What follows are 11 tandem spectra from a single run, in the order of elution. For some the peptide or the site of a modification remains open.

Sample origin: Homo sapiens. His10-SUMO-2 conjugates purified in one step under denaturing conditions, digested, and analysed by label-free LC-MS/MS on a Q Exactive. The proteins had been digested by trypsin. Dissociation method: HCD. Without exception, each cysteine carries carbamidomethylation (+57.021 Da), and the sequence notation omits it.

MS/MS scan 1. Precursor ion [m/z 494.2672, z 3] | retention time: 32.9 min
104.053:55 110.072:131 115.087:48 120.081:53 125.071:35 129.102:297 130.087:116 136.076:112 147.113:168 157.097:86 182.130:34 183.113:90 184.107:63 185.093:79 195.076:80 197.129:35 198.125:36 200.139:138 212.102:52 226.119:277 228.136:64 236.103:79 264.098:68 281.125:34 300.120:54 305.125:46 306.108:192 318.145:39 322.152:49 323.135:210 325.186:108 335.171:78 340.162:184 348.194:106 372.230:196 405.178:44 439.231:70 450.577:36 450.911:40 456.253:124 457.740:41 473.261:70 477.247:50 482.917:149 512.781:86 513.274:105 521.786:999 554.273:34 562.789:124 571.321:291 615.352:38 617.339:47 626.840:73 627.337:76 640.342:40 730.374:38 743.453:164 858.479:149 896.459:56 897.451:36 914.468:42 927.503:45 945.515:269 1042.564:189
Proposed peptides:
  NPQVPSDGGVRLNK - very high, 99%
Theoretical neutral mass: 1479.7794 Da
Error: +0.3 ppm
From protein: Zinc finger transcription factor Trps1 (TRPS1, Q9UHF7)
Protein positions: 186-199
Neutral mass: 1479.780 Da
Assigned peaks:
104.053 55 ?
110.072 131 ?
115.087 48 ?
120.081 53 ?
125.071 35 ?
129.102 297 y1-H2O+
130.087 116 y1-NH3+
136.076 112 ?
147.113 168 y1+
157.097 86 int GV
182.130 34 ?
183.113 90 ?
184.107 63 a2+
185.093 79 int PS
195.076 80 b2-NH3+
197.129 35 int VP
198.125 36 int PQ-CO
200.139 138 int QV-CO
212.102 52 b2+
226.119 277 int PQ
228.136 64 int QV
236.103 79 ?
264.098 68 ?
281.125 34 ?
300.120 54 int PSD
305.125 46 ?
306.108 192 ?
318.145 39 ?
322.152 49 b3-H2O+
323.135 210 b3-NH3+
325.186 108 int PQV
335.171 78 ?
340.162 184 b3+
348.194 106 ?
372.230 196 y7++
405.178 44 ?
439.231 70 b4+
450.577 36 ?
450.911 40 ?
456.253 124 y13+++
457.740 41 ?
473.261 70 y9++
477.247 50 ?
482.917 149 ?
512.781 86 y10-H2O++
513.274 105 y10-NH3++
521.786 999 y10++
554.273 34 ?
562.789 124 ?
571.321 291 y11++
615.352 38 ?
617.339 47 ?
626.840 73 y12-NH3++
627.337 76 y12-NH3++ iso1
640.342 40 ?
730.374 38 ?
743.453 164 y7+
858.479 149 y8+
896.459 56 ?
897.451 36 ?
914.468 42 ?
927.503 45 y9-H2O+
945.515 269 y9+
1042.564 189 y10+

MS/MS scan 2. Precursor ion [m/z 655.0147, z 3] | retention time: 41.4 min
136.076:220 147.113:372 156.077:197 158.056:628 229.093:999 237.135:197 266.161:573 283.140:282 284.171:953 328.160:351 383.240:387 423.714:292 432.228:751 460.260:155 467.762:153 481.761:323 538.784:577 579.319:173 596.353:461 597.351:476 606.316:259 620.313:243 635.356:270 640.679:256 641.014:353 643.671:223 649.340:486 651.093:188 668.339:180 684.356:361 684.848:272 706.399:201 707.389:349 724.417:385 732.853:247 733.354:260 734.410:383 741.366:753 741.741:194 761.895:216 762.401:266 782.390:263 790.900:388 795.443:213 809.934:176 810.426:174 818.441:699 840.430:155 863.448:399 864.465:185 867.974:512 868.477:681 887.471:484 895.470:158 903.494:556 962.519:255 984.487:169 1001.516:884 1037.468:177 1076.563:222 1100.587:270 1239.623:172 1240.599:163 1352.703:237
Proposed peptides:
  (+43.01)-NAVIRHEVNYQNVVHK - very high, 99%
Theoretical neutral mass: 1962.0184 Da
Error: +2.0 ppm
From protein: Zinc finger MYM-type protein 4 (ZMYM4, Q5VZL5)
Protein positions: 450-465
Neutral mass: 1962.022 Da
Assigned peaks:
136.076 220 imm. Y
147.113 372 y1+
156.077 197 ?
158.056 628 b1+
229.093 999 b2+
237.135 197 int VH
266.161 573 y2-H2O+
283.140 282 ?
284.171 953 y2+
328.160 351 b3+
383.240 387 y3+
423.714 292 b7-NH3++
432.228 751 b7++
460.260 155 ?
467.762 153 ?
481.761 323 b8++
538.784 577 b9++
579.319 173 y5-NH3+
596.353 461 y5+
597.351 476 b5+
606.316 259 y10-H2O++
620.313 243 b10++
635.356 270 ?
640.679 256 ?
641.014 353 ?
643.671 223 ?
649.340 486 p-NH3+++
651.093 188 ?
668.339 180 ?
684.356 361 ?
684.848 272 ?
706.399 201 ?
707.389 349 y6-NH3+
724.417 385 y6+
732.853 247 b12-NH3++
733.354 260 b12-NH3++ iso1
734.410 383 b6+
741.366 753 b12++
741.741 194 ?
761.895 216 y12++
762.401 266 y12++ iso1
782.390 263 b13-NH3++
790.900 388 b13++
795.443 213 ?
809.934 176 y13-NH3++
810.426 174 ?
818.441 699 y13++
840.430 155 b14++
863.448 399 b7+
864.465 185 ?
867.974 512 y14++
868.477 681 y14++ iso1
887.471 484 y7+
895.470 158 ?
903.494 556 y15++
962.519 255 b8+
984.487 169 y8-NH3+
1001.516 884 y8+
1037.468 177 ?
1076.563 222 b9+
1100.587 270 y9+
1239.623 172 b10+
1240.599 163 ?
1352.703 237 ?

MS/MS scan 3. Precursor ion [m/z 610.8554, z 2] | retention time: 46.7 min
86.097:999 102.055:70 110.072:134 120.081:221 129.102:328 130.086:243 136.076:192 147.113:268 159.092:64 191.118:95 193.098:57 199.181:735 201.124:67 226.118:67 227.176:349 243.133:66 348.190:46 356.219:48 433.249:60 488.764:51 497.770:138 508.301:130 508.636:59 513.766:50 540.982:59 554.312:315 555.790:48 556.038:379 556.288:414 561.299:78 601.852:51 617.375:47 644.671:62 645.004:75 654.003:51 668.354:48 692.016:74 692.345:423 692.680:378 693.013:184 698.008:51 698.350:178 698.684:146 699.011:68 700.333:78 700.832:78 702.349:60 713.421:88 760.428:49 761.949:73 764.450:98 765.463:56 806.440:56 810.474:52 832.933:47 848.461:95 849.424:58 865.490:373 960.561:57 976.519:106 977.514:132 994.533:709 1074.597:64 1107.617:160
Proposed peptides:
  ILETFRLSNK - very high, 99%
Theoretical neutral mass: 1219.6925 Da
Error: +3.1 ppm
From protein: Ubiquitin carboxyl-terminal hydrolase 42 (USP42, Q9H9J4)
Protein positions: 716-725
Neutral mass: 1219.696 Da
Assigned peaks:
86.097 999 imm. L/I
102.055 70 imm. E
110.072 134 ?
120.081 221 imm. F
129.102 328 y1-H2O+
130.086 243 y1-NH3+
136.076 192 ?
147.113 268 y1+
159.092 64 ?
191.118 95 ?
193.098 57 ?
199.181 735 a2+
201.124 67 int LS
226.118 67 ?
227.176 349 b2+
243.133 66 int LE
348.190 46 y3+
356.219 48 b3+
433.249 60 y7++
488.764 51 y8-H2O++
497.770 138 y8++
508.301 130 ?
508.636 59 ?
513.766 50 ?
540.982 59 ?
554.312 315 y9++
555.790 48 ?
556.038 379 ?
556.288 414 ?
561.299 78 ?
601.852 51 p-H2O++
617.375 47 y5+
644.671 62 ?
645.004 75 ?
654.003 51 ?
668.354 48 ?
692.016 74 ?
692.345 423 ?
692.680 378 ?
693.013 184 ?
698.008 51 ?
698.350 178 ?
698.684 146 ?
699.011 68 ?
700.333 78 ?
700.832 78 ?
702.349 60 ?
713.421 88 ?
760.428 49 ?
761.949 73 ?
764.450 98 y6+
765.463 56 ?
806.440 56 ?
810.474 52 ?
832.933 47 ?
848.461 95 y7-NH3+
849.424 58 ?
865.490 373 y7+
960.561 57 b8+
976.519 106 y8-H2O+
977.514 132 y8-NH3+
994.533 709 y8+
1074.597 64 b9+
1107.617 160 y9+

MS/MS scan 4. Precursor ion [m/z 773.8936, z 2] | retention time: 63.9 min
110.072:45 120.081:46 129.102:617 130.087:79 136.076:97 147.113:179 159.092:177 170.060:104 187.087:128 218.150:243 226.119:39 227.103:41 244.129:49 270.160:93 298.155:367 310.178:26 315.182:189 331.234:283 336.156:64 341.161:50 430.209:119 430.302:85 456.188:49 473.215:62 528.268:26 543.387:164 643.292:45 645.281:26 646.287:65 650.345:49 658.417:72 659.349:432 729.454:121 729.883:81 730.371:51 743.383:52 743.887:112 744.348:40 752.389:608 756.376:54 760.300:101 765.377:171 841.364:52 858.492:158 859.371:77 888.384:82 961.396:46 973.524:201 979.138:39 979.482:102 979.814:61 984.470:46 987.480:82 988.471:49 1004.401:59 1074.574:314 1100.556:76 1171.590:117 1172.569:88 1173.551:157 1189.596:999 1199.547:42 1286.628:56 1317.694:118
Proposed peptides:
  (+43.01)-WKDTDEADLVLAK - very high, 99%
Theoretical neutral mass: 1545.7675 Da
Error: +3.3 ppm
From protein: Chromobox protein homolog 5 (CBX5, P45973)
Protein positions: 142-154
Neutral mass: 1545.773 Da
Assigned peaks:
110.072 45 ?
120.081 46 ?
129.102 617 y1-H2O+
130.087 79 y1-NH3+
136.076 97 ?
147.113 179 y1+
159.092 177 imm. W
170.060 104 ?
187.087 128 ?
218.150 243 y2+
226.119 39 ?
227.103 41 ?
244.129 49 int KD
270.160 93 ?
298.155 367 ?
310.178 26 ?
315.182 189 ?
331.234 283 y3+
336.156 64 ?
341.161 50 b2-NH3+
430.209 119 ?
430.302 85 y4+
456.188 49 b3-NH3+
473.215 62 b3+
528.268 26 ?
543.387 164 y5+
643.292 45 ?
645.281 26 ?
646.287 65 ?
650.345 49 y12-H2O++
658.417 72 y6+
659.349 432 y12++
729.454 121 y7+
729.883 81 ?
730.371 51 ?
743.383 52 ?
743.887 112 ?
744.348 40 ?
752.389 608 ?
756.376 54 ?
760.300 101 ?
765.377 171 p-NH3++
841.364 52 ?
858.492 158 y8+
859.371 77 ?
888.384 82 ?
961.396 46 ?
973.524 201 y9+
979.138 39 ?
979.482 102 ?
979.814 61 ?
984.470 46 ?
987.480 82 ?
988.471 49 ?
1004.401 59 b8+
1074.574 314 y10+
1100.556 76 ?
1171.590 117 y11-H2O+
1172.569 88 y11-NH3+
1173.551 157 ?
1189.596 999 y11+
1199.547 42 ?
1286.628 56 ?
1317.694 118 y12+

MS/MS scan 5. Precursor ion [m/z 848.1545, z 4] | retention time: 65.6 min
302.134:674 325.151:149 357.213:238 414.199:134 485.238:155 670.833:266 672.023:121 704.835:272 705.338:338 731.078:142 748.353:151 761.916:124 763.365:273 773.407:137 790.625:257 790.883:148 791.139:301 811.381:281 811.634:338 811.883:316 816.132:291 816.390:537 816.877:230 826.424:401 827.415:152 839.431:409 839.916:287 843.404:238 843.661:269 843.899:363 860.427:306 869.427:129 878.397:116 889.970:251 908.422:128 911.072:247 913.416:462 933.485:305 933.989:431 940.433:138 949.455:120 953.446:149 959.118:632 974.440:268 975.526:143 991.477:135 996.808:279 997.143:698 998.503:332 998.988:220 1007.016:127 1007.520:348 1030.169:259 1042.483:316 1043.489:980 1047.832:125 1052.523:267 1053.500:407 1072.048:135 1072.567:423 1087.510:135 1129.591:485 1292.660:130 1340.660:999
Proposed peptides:
  TEAVLHCEFCEFSSGYIQ(+0.98)SIRRHYRDK - low, 55%
  TEAVLHCEFCEFSSGYIQSIRRHYRDK as its M+1 isotope - very low, 30%
From protein: Zinc finger protein 462 (ZNF462, Q96JM2)
Protein positions: 2187-2213
Neutral mass: 3388.589 Da
Assigned peaks under the best match:
302.134 674 b3+
325.151 149 ?
357.213 238 ?
414.199 134 ?
485.238 155 ?
670.833 266 ?
672.023 121 y16+++
704.835 272 ?
705.338 338 ?
731.078 142 ?
748.353 151 ?
761.916 124 ?
763.365 273 ?
773.407 137 ?
790.625 257 ?
790.883 148 ?
791.139 301 ?
811.381 281 b7+
811.634 338 ?
811.883 316 ?
816.132 291 ?
816.390 537 ?
816.877 230 ?
826.424 401 ?
827.415 152 ?
839.431 409 ?
839.916 287 ?
843.404 238 ?
843.661 269 p-H2O++++
843.899 363 p-NH3++++
860.427 306 y20+++
869.427 129 ?
878.397 116 ?
889.970 251 ?
908.422 128 ?
911.072 247 ?
913.416 462 ?
933.485 305 ?
933.989 431 y15++
940.433 138 b8+
949.455 120 ?
953.446 149 ?
959.118 632 ?
974.440 268 ?
975.526 143 ?
991.477 135 b24+++
996.808 279 ?
997.143 698 y23+++
998.503 332 y16-H2O++
998.988 220 y16-NH3++
1007.016 127 ?
1007.520 348 y16++
1030.169 259 y24+++
1042.483 316 ?
1043.489 980 b25+++
1047.832 125 ?
1052.523 267 ?
1053.500 407 ?
1072.048 135 y17++
1072.567 423 ?
1087.510 135 b9+
1129.591 485 ?
1292.660 130 ?
1340.660 999 ?

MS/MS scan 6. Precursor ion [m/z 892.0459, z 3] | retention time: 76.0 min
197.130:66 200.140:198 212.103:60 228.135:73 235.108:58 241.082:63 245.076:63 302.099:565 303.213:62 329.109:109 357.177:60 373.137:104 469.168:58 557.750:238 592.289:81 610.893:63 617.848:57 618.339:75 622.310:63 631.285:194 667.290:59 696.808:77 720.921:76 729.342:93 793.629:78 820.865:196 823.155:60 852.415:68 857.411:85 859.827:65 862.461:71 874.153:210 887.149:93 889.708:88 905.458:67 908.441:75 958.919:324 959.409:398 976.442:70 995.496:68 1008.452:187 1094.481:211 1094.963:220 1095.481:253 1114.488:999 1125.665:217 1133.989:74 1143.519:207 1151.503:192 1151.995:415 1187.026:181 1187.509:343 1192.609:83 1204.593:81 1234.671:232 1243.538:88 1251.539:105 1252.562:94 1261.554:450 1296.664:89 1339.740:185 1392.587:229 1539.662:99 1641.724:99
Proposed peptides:
  (+43.01)-EEANGDVFETFMFPCQHCERK - very high, 99%
Theoretical neutral mass: 2673.1046 Da
Error: +4.2 ppm
From protein: PR domain zinc finger protein 2 (PRDM2, Q13029)
Protein positions: 348-368
Neutral mass: 2673.116 Da
Assigned peaks:
197.130 66 ?
200.140 198 ?
212.103 60 ?
228.135 73 ?
235.108 58 ?
241.082 63 ?
245.076 63 ?
302.099 565 b2+
303.213 62 y2+
329.109 109 ?
357.177 60 ?
373.137 104 b3+
469.168 58 b4-H2O+
557.750 238 y8++
592.289 81 y4+
610.893 63 ?
617.848 57 ?
618.339 75 ?
622.310 63 ?
631.285 194 y9++
667.290 59 ?
696.808 77 y10++
720.921 76 ?
729.342 93 y5+
793.629 78 ?
820.865 196 y12++
823.155 60 ?
852.415 68 ?
857.411 85 y6+
859.827 65 ?
862.461 71 ?
874.153 210 ?
887.149 93 ?
889.708 88 ?
905.458 67 ?
908.441 75 ?
958.919 324 y14++
959.409 398 ?
976.442 70 ?
995.496 68 ?
1008.452 187 y15++
1094.481 211 y17++
1094.963 220 ?
1095.481 253 ?
1114.488 999 y8+
1125.665 217 ?
1133.989 74 ?
1143.519 207 ?
1151.503 192 y18++
1151.995 415 y18++ iso1
1187.026 181 y19++
1187.509 343 ?
1192.609 83 ?
1204.593 81 ?
1234.671 232 ?
1243.538 88 y9-H2O+
1251.539 105 y20++
1252.562 94 ?
1261.554 450 y9+
1296.664 89 ?
1339.740 185 ?
1392.587 229 y10+
1539.662 99 y11+
1641.724 99 ?

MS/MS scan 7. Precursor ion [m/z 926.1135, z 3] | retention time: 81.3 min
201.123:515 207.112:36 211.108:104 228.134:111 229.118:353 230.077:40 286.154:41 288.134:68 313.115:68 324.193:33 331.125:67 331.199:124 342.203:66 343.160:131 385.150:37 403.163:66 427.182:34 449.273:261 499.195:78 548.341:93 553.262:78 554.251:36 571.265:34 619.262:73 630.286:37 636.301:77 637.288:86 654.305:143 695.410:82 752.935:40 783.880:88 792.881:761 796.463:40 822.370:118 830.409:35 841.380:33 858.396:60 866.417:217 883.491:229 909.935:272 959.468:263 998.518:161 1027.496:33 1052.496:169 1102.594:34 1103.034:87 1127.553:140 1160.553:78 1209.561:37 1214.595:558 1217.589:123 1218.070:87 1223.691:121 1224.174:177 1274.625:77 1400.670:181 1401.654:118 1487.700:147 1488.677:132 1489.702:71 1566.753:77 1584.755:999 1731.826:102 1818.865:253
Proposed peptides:
  EVLNDTWVSFPSWSEDSTFVSSKK as its M+1 isotope - high, 90%
Theoretical neutral mass: 2774.3075 Da
From protein: Paired amphipathic helix protein Sin3a (SIN3A, Q96ST3)
Protein positions: 579-602
Neutral mass: 2775.319 Da (M+1 peak)
Assigned peaks:
201.123 515 a2+
207.112 36 ?
211.108 104 b2-H2O+
228.134 111 int LN
229.118 353 b2+
230.077 40 int ND
286.154 41 int WV
288.134 68 int TW
313.115 68 int NDT-H2O
324.193 33 b3-H2O+
331.125 67 int NDT
331.199 124 ?
342.203 66 b3+
343.160 131 int LND
385.150 37 int DTW-H2O
403.163 66 int DTW
427.182 34 ?
449.273 261 y4+
499.195 78 ?
548.341 93 y5+
553.262 78 b5-H2O+
554.251 36 b5-NH3+
571.265 34 ?
619.262 73 ?
630.286 37 ?
636.301 77 ?
637.288 86 ?
654.305 143 b6-H2O+
695.410 82 y6+
752.935 40 ?
783.880 88 y14-H2O++
792.881 761 y14++
796.463 40 y7+
822.370 118 ?
830.409 35 a7+
841.380 33 b7-NH3+
858.396 60 b7+
866.417 217 y15++
883.491 229 y8+
909.935 272 y16++
959.468 263 y17++
998.518 161 y9+
1027.496 33 ?
1052.496 169 y18++
1102.594 34 ?
1103.034 87 y19++
1127.553 140 y10+
1160.553 78 y20++
1209.561 37 ?
1214.595 558 y11+
1217.589 123 ?
1218.070 87 ?
1223.691 121 ?
1224.174 177 ?
1274.625 77 ?
1400.670 181 y12+
1401.654 118 ?
1487.700 147 y13+
1488.677 132 ?
1489.702 71 ?
1566.753 77 y14-H2O+
1584.755 999 y14+
1731.826 102 y15+
1818.865 253 y16+

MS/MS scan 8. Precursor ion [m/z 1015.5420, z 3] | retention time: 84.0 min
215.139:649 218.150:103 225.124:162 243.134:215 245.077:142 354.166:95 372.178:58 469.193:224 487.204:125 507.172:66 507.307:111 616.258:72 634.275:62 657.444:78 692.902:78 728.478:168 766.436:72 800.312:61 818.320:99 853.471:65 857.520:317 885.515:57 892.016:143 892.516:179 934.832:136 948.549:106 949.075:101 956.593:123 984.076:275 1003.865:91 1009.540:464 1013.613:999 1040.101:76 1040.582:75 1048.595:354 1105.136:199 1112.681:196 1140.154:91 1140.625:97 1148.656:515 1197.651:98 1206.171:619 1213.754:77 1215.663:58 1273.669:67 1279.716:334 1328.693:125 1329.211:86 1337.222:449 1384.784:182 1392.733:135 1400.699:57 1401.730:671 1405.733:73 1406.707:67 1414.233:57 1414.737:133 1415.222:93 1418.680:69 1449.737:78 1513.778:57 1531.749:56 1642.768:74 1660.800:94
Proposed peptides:
  EIEDFDSLEALRLEGNTVGVEAARVIAK - high, 90%
Theoretical neutral mass: 3043.5826 Da
Error: +7.1 ppm
From protein: Ran GTPase-activating protein 1 (RANGAP1, P46060)
Protein positions: 44-71
Neutral mass: 3043.604 Da
Assigned peaks:
215.139 649 a2+
218.150 103 y2+
225.124 162 b2-H2O+
243.134 215 b2+
245.077 142 int ED
354.166 95 b3-H2O+
372.178 58 b3+
469.193 224 b4-H2O+
487.204 125 b4+
507.172 66 int EDFD
507.307 111 y10++
616.258 72 b5-H2O+
634.275 62 b5+
657.444 78 y6+
692.902 78 y14++
728.478 168 y7+
766.436 72 ?
800.312 61 ?
818.320 99 b7-H2O+
853.471 65 ?
857.520 317 y8+
885.515 57 ?
892.016 143 y17++
892.516 179 y17++ iso1
934.832 136 y26+++
948.549 106 y18++
949.075 101 ?
956.593 123 y9+
984.076 275 y19++
1003.865 91 ?
1009.540 464 p-H2O+++
1013.613 999 y10+
1040.101 76 ?
1040.582 75 ?
1048.595 354 y20++
1105.136 199 y21++
1112.681 196 y11+
1140.154 91 y22-NH3++
1140.625 97 ?
1148.656 515 y22++
1197.651 98 y23-NH3++
1206.171 619 y23++
1213.754 77 ?
1215.663 58 ?
1273.669 67 ?
1279.716 334 y24++
1328.693 125 y25-NH3++
1329.211 86 ?
1337.222 449 y25++
1384.784 182 y14+
1392.733 135 y26-H2O++
1400.699 57 ?
1401.730 671 y26++
1405.733 73 b26-NH3++
1406.707 67 ?
1414.233 57 b26++
1414.737 133 b26++ iso1
1415.222 93 ?
1418.680 69 b12+
1449.737 78 b27++
1513.778 57 ?
1531.749 56 b13+
1642.768 74 ?
1660.800 94 b14+

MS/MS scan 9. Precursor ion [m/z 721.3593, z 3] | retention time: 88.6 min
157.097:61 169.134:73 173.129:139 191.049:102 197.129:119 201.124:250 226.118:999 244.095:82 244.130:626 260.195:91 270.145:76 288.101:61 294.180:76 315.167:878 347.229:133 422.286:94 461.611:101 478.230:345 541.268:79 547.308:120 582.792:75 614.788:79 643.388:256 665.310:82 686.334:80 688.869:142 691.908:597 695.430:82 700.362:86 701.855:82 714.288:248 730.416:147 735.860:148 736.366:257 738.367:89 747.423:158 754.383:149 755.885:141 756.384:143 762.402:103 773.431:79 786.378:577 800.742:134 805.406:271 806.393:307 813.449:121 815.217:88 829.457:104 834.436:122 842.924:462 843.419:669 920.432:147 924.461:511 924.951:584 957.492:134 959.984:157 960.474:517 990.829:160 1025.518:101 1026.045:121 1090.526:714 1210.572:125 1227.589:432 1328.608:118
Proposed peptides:
  (+43.01)-SLAYLTAATHGLDEEAESLK - very high, 99%
Theoretical neutral mass: 2161.0539 Da
Error: +1.0 ppm
From protein: Coatomer subunit alpha (COPA, P53621)
Protein positions: 756-775
Neutral mass: 2161.056 Da
Assigned peaks:
157.097 61 ?
169.134 73 ?
173.129 139 int SL-CO
191.049 102 ?
197.129 119 ?
201.124 250 int SL
226.118 999 b2-H2O+
244.095 82 ?
244.130 626 b2+
260.195 91 y2+
270.145 76 ?
288.101 61 ?
294.180 76 ?
315.167 878 b3+
347.229 133 y3+
422.286 94 ?
461.611 101 ?
478.230 345 b4+
541.268 79 ?
547.308 120 y5+
582.792 75 ?
614.788 79 ?
643.388 256 ?
665.310 82 ?
686.334 80 ?
688.869 142 ?
691.908 597 ?
695.430 82 ?
700.362 86 ?
701.855 82 ?
714.288 248 ?
730.416 147 ?
735.860 148 y14++
736.366 257 y14++ iso1
738.367 89 ?
747.423 158 ?
754.383 149 ?
755.885 141 ?
756.384 143 ?
762.402 103 ?
773.431 79 ?
786.378 577 y15++
800.742 134 ?
805.406 271 y7+
806.393 307 ?
813.449 121 ?
815.217 88 ?
829.457 104 ?
834.436 122 b8+
842.924 462 y16++
843.419 669 y16++ iso1
920.432 147 y8+
924.461 511 y17++
924.951 584 ?
957.492 134 ?
959.984 157 y18++
960.474 517 ?
990.829 160 ?
1025.518 101 ?
1026.045 121 ?
1090.526 714 y10+
1210.572 125 y11-NH3+
1227.589 432 y11+
1328.608 118 ?

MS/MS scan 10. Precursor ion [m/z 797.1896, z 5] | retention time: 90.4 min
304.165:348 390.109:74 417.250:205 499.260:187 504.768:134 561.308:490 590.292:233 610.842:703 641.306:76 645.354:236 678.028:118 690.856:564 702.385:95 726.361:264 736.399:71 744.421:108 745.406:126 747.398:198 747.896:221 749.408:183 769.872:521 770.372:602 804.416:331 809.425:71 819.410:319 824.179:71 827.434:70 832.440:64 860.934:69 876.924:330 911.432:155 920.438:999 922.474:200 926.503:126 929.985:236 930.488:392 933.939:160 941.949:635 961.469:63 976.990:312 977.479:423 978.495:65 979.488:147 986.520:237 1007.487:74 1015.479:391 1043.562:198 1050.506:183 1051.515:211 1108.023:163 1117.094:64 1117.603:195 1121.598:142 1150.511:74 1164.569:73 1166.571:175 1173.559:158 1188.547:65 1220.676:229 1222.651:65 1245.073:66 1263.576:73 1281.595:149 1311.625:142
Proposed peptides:
  HSENLRGITLVCLNCDFLSDVSGLDNMATHLSQHK - very high, 99%
Theoretical neutral mass: 3980.8931 Da
Error: +4.6 ppm
From protein: Zinc finger protein 280D (ZNF280D, Q6N043)
Protein positions: 681-715
Neutral mass: 3980.912 Da
Assigned peaks:
304.165 348 ?
390.109 74 int NCD
417.250 205 ?
499.260 187 y4+
504.768 134 b9++
561.308 490 b10++
590.292 233 ?
610.842 703 b11++
641.306 76 y11++
645.354 236 ?
678.028 118 ?
690.856 564 b12++
702.385 95 ?
726.361 264 y13++
736.399 71 ?
744.421 108 ?
745.406 126 ?
747.398 198 b13++
747.896 221 b13++ iso1
749.408 183 y6+
769.872 521 y14++
770.372 602 y14++ iso1
804.416 331 b14++
809.425 71 ?
819.410 319 y15++
824.179 71 ?
827.434 70 ?
832.440 64 y7-H2O+
860.934 69 ?
876.924 330 y16++
911.432 155 y17-H2O++
920.438 999 y17++
922.474 200 ?
926.503 126 ?
929.985 236 ?
930.488 392 ?
933.939 160 ?
941.949 635 b16++
961.469 63 ?
976.990 312 y18++
977.479 423 b26+++
978.495 65 ?
979.488 147 ?
986.520 237 ?
1007.487 74 ?
1015.479 391 b17++
1043.562 198 ?
1050.506 183 y19++
1051.515 211 ?
1108.023 163 y20++
1117.094 64 ?
1117.603 195 ?
1121.598 142 b10+
1150.511 74 ?
1164.569 73 ?
1166.571 175 y10+
1173.559 158 ?
1188.547 65 ?
1220.676 229 b11+
1222.651 65 ?
1245.073 66 y22++
1263.576 73 y11-H2O+
1281.595 149 y11+
1311.625 142 ?

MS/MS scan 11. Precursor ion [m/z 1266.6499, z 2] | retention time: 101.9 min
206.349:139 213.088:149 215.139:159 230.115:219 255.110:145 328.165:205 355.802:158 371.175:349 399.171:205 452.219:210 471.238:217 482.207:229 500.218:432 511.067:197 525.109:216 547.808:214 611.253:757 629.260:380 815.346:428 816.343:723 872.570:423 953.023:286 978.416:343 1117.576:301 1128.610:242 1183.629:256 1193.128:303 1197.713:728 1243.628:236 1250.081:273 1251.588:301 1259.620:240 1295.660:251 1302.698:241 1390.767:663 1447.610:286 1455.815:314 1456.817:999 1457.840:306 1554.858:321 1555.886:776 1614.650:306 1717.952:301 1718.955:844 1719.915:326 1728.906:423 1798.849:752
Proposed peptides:
  (-17.03)-QMGVTEWYVNGSPIDTLREILK - high, 90%
Theoretical neutral mass: 2531.2730 Da
Error: +4.8 ppm
From protein: Protein Wiz (WIZ, O95785)
Protein positions: 1068-1089
Neutral mass: 2531.285 Da
Assigned peaks:
206.349 139 ?
213.088 149 ?
215.139 159 ?
230.115 219 ?
255.110 145 ?
328.165 205 ?
355.802 158 ?
371.175 349 a4+
399.171 205 b4+
452.219 210 ?
471.238 217 ?
482.207 229 b5-H2O+
500.218 432 b5+
511.067 197 ?
525.109 216 ?
547.808 214 ?
611.253 757 b6-H2O+
629.260 380 b6+
815.346 428 b7+
816.343 723 ?
872.570 423 y7+
953.023 286 ?
978.416 343 b8+
1117.576 301 ?
1128.610 242 ?
1183.629 256 ?
1193.128 303 ?
1197.713 728 y10+
1243.628 236 ?
1250.081 273 ?
1251.588 301 ?
1259.620 240 ?
1295.660 251 ?
1302.698 241 ?
1390.767 663 ?
1447.610 286 ?
1455.815 314 y13+
1456.817 999 ?
1457.840 306 ?
1554.858 321 y14+
1555.886 776 ?
1614.650 306 ?
1717.952 301 y15+
1718.955 844 ?
1719.915 326 ?
1728.906 423 ?
1798.849 752 ?